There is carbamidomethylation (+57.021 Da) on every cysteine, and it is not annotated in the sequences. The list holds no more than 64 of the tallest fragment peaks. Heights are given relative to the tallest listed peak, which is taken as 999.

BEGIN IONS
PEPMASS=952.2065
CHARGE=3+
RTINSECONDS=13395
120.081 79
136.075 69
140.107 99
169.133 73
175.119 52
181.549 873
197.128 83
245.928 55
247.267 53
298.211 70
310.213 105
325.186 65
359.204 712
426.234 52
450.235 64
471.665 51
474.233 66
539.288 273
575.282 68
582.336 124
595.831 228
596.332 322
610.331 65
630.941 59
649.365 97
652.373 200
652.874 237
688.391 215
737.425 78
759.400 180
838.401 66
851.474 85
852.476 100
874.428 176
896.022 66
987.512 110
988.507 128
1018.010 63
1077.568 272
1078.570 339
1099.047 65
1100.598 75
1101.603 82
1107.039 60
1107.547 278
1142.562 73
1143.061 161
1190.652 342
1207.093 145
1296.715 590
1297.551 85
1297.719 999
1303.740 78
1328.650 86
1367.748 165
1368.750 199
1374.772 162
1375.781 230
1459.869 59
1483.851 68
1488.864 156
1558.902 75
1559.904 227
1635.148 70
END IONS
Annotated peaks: 175.119 is y1, 197.128 is a2, 298.211 is internal ILA, 310.213 is internal PVL, 359.204 is y3, 450.235 is b5-H2O, 474.233 is y4, 539.288 is b10++, 575.282 is y5, 595.831 is b11++, 596.332 is b11++ M+1, 652.373 is b12++, 652.874 is b12++ M+1, 737.425 is b7, 759.400 is y7, 851.474 is b8, 874.428 is y8, 987.512 is y9, 988.507 is y9 M+1, 1077.568 is b10, 1078.570 is b10 M+1, 1100.598 is y10, 1101.603 is y10 M+1, 1190.652 is b11, 1296.715 is y12, 1303.740 is b12, 1367.748 is y13, 1368.750 is y13 M+1, 1374.772 is b13, 1375.781 is b13 M+1, 1558.902 is b15
Candidate: (pyro)-QIGSVIRNPEILAIAPVLLDALTDPSR
Reliability: 99%
Other possibilities: -
Mods: cyclisation to pyroglutamate on the N-terminus; Formula: C128H216N34O39; Theoretical neutral mass: 2853.5964 Da; Share of listed intensity explained: 55%; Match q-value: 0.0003; From protein: Stalled ribosome sensor GCN1 (GCN1, Q92616); Order not shown by the fragments: Q1-R7, P9-E10, P16-V17, A21-L22, P25-S26

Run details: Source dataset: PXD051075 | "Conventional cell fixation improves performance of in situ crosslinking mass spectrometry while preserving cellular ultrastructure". Organisms in this study: Escherichia coli and Homo sapiens. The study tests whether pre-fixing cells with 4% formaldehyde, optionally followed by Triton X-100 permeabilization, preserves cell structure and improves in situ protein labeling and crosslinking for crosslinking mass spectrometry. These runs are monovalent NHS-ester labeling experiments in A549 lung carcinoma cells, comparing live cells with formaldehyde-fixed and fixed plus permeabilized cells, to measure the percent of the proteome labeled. Proteins were subjected to digestion with trypsin. Setup: Orbitrap Eclipse, HCD.